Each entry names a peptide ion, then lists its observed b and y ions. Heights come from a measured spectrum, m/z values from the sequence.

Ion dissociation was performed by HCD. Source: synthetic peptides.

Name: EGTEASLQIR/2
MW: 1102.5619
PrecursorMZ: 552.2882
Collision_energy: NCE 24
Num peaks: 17
175.119 16 y1
187.071 5 b2
288.119 9 b3
288.203 19 y2
408.732 2 y7++
416.262 32 y3
417.162 6 b4
459.256 11 y8++
488.199 5 b5
529.346 31 y4
575.231 2 b6
616.378 100 y5
687.415 77 y6
816.373 2 b8
816.457 26 y7
917.505 5 y8
974.527 2 y9

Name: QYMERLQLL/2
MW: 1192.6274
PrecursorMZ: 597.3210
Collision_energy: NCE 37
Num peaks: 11
132.102 20 y1
245.186 14 y2
292.129 5 b2
423.170 4 b3
531.774 7 b8++
642.430 12 y5
771.472 28 y6
821.397 24 b6
902.513 100 y7
949.456 9 b7
1065.576 22 y8

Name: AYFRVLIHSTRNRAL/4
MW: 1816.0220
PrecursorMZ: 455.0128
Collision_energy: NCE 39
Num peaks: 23
132.102 45 y1
203.139 5 y2
235.108 15 b2
269.642 5 b4++
318.846 7 y8+++
319.176 3 b5++
359.240 6 y3
365.720 3 y6++
409.236 34 y7++
473.283 15 y4
477.765 80 y8++
479.292 13 y12+++
528.314 100 y13+++
534.307 45 y9++
538.277 33 b4
538.971 6 b13+++
582.669 62 y14+++
590.849 25 y10++
637.346 24 b5
640.383 40 y11++
750.430 20 b6
817.464 4 y7
863.514 5 b7

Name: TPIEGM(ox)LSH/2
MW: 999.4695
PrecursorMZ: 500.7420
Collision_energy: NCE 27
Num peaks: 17
156.077 33 y1
199.108 24 b2
243.109 9 y2
312.192 13 b3
356.193 3 y3
401.692 10 y7++
441.234 13 b4
450.218 100 y8++
498.256 1 b5
503.228 2 y4
560.250 34 y5
645.291 3 b6
689.292 54 y6
758.375 3 b7
802.376 40 y7
845.407 4 b8
899.429 7 y8

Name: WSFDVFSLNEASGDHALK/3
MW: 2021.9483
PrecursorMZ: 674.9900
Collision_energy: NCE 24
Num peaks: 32
147.113 7 y1
260.197 5 y2
274.119 32 b2
331.234 4 y3
364.190 8 y7++
399.709 7 y8++
464.230 3 y9++
468.293 5 y4
521.252 12 y10++
536.214 7 b4
577.794 10 y11++
583.320 2 y5
621.310 26 y12++
635.282 9 b5
640.341 14 y6
694.844 100 y13++
727.373 33 y7
744.378 22 y14++
782.351 5 b6
798.410 32 y8
801.892 37 y15++
869.383 3 b7
875.426 84 y16++
918.942 60 y17++
927.453 13 y9
938.929 5 b17++
982.467 2 b8
1041.496 24 y10
1096.510 2 b9
1154.580 6 y11
1241.612 6 y12
1388.680 5 y13

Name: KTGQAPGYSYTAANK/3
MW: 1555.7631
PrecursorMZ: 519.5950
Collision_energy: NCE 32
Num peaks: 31
147.113 10 y1
230.150 3 b2
243.637 4 b5++
252.642 4 y5++
261.156 35 y2
292.164 3 b6++
320.674 3 b7++
332.193 35 y3
334.174 5 y6++
377.690 2 y7++
402.206 2 b8++
403.230 50 y4
415.230 10 b4
445.722 5 b9++
459.222 2 y8++
486.267 62 b5
504.278 100 y5
527.254 10 b10++
536.259 17 y10++
571.777 2 y11++
577.777 2 b11++
583.320 3 b6
640.341 68 b7
667.341 46 y6
754.373 54 y7
803.405 26 b8
890.437 17 b9
917.436 6 y8
974.458 11 y9
1053.500 6 b10
1071.510 2 y10

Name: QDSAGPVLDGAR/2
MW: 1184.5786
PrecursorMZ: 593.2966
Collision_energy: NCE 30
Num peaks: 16
175.119 8 y1
244.093 27 b2
303.178 49 y3
331.125 13 b3
364.208 29 y7++
392.719 11 y8++
402.162 3 b4
418.204 27 y4
459.183 5 b5
531.289 51 y5
630.357 13 y6
727.410 74 y7
784.431 100 y8
855.468 27 y9
942.500 55 y10
1057.527 14 y11

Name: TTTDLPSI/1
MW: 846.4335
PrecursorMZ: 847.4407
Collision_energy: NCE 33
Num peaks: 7
203.103 41 b2
219.134 19 y2
304.150 2 b3
316.187 100 y3
419.177 52 b4
429.271 7 y4
532.261 6 b5

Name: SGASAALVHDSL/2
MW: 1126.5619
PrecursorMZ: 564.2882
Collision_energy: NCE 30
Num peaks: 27
110.071 7 imm. H
132.102 13 y1
145.061 77 b2
216.098 72 b3
219.134 5 y2
303.130 27 b4
334.161 4 y3
374.167 20 b5
377.708 2 y7++
413.227 3 y8++
445.204 13 b6
456.743 7 y9++
471.220 91 y4
498.741 2 b11++
520.772 2 y11++
558.288 6 b7
570.288 50 y5
657.357 2 b8
683.372 52 y6
754.409 100 y7
794.416 3 b9
825.446 65 y8
909.442 4 b10
912.479 77 y9
983.516 15 y10
996.474 7 b11
1040.537 4 y11